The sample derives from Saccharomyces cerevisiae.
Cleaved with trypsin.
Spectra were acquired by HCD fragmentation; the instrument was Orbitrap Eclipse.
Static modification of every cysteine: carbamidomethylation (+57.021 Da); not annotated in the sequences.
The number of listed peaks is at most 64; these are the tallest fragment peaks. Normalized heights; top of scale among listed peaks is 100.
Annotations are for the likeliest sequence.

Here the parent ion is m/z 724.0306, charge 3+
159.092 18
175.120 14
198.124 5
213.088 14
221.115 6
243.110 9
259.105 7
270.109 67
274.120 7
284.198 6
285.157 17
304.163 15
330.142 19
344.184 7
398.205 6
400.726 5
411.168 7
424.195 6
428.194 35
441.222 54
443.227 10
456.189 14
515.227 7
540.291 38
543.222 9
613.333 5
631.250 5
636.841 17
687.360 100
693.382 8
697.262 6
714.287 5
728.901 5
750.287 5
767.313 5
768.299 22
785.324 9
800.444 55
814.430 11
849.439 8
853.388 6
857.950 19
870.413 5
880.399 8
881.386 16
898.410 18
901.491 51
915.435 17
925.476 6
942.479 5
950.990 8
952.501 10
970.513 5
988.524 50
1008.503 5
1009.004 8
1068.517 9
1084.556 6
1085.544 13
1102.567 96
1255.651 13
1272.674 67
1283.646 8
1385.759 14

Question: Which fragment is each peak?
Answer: 175.120 (y1 +R), 304.163 (y2 +E), 441.222 (y3 +H), 221.115 (y3 2+), 540.291 (y4 +V), 687.360 (y5 +F), 344.184 (y5 2+), 800.444 (y6 +I), 400.726 (y6 2+), 901.491 (y7 +T), 988.524 (y8 +S), 1102.567 (y9 +N), 1272.674 (y10 +K[Acetyl]), 636.841 (y10 2+), 1385.759 (y11 +I), 693.382 (y11 2+), 728.901 (y12 2+ +A), 814.430 (y14 2+ +GN), 857.950 (y15 2+ +S), 950.990 (y16 2+ +W), 1008.503 (y17 2+ +D), 270.109 (b3 +GPD), 456.189 (b4 +W), 543.222 (b5 +S), 714.287 (b7 +GN), 785.324 (b8 +A), 898.410 (b9 +I), 1068.517 (b10 +K[Acetyl]), 424.195 (y3-NH3), 970.513 (y8-H2O), 1084.556 (y9-H2O), 1085.544 (y9-NH3), 1255.651 (y10-NH3), 849.439 (y15-NH3 2+), 942.479 (y16-NH3 2+), 697.262 (b7-NH3), 767.313 (b8-H2O), 768.299 (b8-NH3), 880.399 (b9-H2O), 881.386 (b9-NH3), 428.194 (a4), 515.227 (a5), 870.413 (a9), 213.088 (PD internal), 243.110 (GNA internal), 259.105 (SGN internal), 274.120 (WS internal), 284.198 (IK[Acetyl] internal), 285.157 (K[Acetyl]N internal), 330.142 (SGNA internal), 159.092 (imm W), 1009.004 (y17 2+ 13C)

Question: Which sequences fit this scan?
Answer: GPDWSGNAIK[Acetyl]NSTIFVHER
Estimated probability: 98%

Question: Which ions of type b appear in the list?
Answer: b3, b4, b5, b7, b8, b9 and b10.

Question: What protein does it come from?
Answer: Asparagine synthetase [glutamine-hydrolyzing] 1 (ASN1, P49089), residues 31 to 49.

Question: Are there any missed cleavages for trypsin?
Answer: No site was missed.

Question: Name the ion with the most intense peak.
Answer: m/z 687.360 is labelled y5, which refers to the last 5 residues (FVHER), charge 1+.